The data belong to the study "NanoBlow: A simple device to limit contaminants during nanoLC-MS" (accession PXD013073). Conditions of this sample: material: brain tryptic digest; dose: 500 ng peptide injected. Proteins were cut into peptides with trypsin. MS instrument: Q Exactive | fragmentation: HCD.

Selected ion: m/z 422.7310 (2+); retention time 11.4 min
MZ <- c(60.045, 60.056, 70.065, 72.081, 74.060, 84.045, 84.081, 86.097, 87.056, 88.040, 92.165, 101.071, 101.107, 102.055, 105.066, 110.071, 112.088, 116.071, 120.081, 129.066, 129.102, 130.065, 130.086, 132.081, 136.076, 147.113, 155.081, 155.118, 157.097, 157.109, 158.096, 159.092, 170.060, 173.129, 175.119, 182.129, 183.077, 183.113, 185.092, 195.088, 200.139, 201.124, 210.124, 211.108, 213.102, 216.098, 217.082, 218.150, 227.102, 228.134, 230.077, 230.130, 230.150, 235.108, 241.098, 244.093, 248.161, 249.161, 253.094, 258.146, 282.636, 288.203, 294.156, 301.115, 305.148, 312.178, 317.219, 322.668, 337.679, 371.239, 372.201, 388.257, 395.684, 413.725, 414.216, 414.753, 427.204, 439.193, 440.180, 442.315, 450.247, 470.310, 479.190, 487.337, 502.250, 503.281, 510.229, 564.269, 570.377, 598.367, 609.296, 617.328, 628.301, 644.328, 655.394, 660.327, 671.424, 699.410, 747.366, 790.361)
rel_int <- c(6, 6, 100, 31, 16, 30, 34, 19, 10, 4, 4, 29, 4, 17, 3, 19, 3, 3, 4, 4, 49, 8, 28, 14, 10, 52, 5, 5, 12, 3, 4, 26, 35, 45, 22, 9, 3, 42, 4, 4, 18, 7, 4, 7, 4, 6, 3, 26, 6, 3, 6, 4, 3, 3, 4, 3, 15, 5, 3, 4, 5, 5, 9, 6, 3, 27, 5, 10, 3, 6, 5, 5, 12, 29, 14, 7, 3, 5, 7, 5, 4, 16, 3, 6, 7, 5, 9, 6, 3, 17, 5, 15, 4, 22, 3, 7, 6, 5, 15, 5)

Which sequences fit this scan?
1. QVNDAVAK: 0.99

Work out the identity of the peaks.
147.113 (y_1+), 218.150 (y_2+), 317.219 (y_3+), 388.257 (y_4+), 503.281 (y_5+), 617.328 (y_6+), 228.134 (b_2+), 129.102 (y_1-H2O+), 130.086 (y_1-NH3+), 201.124 (y_2-NH3+), 210.124 (b_2-H2O+), 211.108 (b_2-NH3+), 439.193 (b_4-H2O+), 440.180 (b_4-NH3+), 510.229 (b_5-H2O+), 609.296 (b_6-H2O+), 101.071 (a_1+), 200.139 (a_2+), 413.725 (precursor-H2O++), 414.216 (precursor-NH3++), 301.115 (int(NDA)), 72.081 (immonium V), 84.045 (immonium Q-NH3), 84.081 (immonium K-NH3), 87.056 (immonium N), 88.040 (immonium D), 101.107 (immonium K)

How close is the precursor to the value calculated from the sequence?
The computed m/z is 422.7298; the error is therefore +2.9 ppm.

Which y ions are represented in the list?
y1, y2, y3, y4, y5 and y6.

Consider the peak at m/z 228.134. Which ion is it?
m/z 228.134 is labelled b_2+, which refers to the first 2 residues (QV), charge 1+.

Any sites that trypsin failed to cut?
Zero.